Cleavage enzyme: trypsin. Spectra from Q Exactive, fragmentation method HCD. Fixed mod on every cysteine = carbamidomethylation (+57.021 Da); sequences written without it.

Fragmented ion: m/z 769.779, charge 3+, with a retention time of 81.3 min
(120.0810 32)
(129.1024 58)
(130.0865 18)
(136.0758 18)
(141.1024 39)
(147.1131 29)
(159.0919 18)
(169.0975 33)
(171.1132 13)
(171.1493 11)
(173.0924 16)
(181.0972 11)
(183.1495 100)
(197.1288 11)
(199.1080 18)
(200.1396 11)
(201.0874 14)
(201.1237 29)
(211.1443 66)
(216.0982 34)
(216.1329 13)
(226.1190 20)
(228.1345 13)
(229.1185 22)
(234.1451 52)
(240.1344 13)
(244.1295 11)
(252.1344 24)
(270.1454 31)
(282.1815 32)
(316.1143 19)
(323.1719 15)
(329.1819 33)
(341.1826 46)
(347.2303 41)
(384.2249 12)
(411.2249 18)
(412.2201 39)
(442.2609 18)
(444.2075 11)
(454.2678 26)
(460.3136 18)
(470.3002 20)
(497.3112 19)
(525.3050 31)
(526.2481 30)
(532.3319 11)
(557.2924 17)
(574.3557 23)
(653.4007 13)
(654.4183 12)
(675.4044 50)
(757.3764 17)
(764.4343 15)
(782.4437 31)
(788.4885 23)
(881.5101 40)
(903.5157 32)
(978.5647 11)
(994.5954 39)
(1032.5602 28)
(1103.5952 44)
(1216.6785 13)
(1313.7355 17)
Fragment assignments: y1-H2O = 129.10, y1-NH3 = 130.09, a2 = 141.10, y1 = 147.11, b2 = 169.10, internal-PT-CO = 171.11, internal-TA = 173.09, internal-PT-H2O = 181.10, internal-LP-CO = 183.15, internal-PT = 199.11, internal-NI-CO = 200.14, internal-AE = 201.09, internal-LS = 201.12, internal-LP = 211.14, internal-TN = 216.10, y2-H2O = 216.13, internal-TAA-H2O = 226.12, internal-NI = 228.13, internal-EV = 229.12, y2 = 234.15, internal-TAA = 244.13, b3-H2O = 252.13, b3 = 270.15, internal-PLA = 282.18, internal-AED = 316.11, b4-H2O = 323.17, internal-ITN = 329.18, b4 = 341.18, y3 = 347.23, a5 = 384.22, internal-PLAE = 411.22, b5 = 412.22, internal-DITN = 444.21, internal-PTAAL = 454.27, y4 = 460.31, internal-LKEV = 470.30, a6 = 497.31, b6 = 525.31, internal-PLAED = 526.25, y5 = 574.36, b7 = 653.40, y6 = 675.40, b8-H2O = 764.43, b8 = 782.44, y7 = 788.49, b9 = 881.51, y8 = 903.52, b10 = 994.60, y9 = 1032.56, y10 = 1103.60, y11 = 1216.68, y12 = 1313.74
Peptide call: APTAALKEVLPLAEDITNILSK
Chance of being right: 99%
Modifications: none | Molecular formula: C104H179N25O33 | Calculated monoisotopic mass: 2306.3097 Da | Measured neutral mass: 2306.315 Da | Order not shown by the fragments: A1-P2